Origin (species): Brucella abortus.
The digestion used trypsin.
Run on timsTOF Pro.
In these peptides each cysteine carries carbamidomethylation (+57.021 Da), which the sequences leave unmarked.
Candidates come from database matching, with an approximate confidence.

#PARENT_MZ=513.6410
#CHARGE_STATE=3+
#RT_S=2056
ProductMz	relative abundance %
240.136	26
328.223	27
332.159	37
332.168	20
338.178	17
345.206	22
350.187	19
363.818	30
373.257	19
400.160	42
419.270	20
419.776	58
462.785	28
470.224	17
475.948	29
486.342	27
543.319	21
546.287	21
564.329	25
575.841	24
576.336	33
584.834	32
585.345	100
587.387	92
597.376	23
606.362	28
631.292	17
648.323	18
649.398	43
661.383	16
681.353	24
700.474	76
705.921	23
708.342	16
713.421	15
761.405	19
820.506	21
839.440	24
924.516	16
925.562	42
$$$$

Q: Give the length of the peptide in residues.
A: 13 amino acid residues.

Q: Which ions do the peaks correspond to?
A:
587.387 y5+
700.474 y6+
332.159 PFS internal
576.336 y10-NH3++
475.948 y12+++
462.785 y8++
486.342 y4+
328.223 LTI internal
839.440 b7+
575.841 y10-H2O++
820.506 y7-NH3+
419.270 y7++
373.257 y3+
713.421 y12++

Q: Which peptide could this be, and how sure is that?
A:
* IEKPFSHLTIVVR (confident, 99%)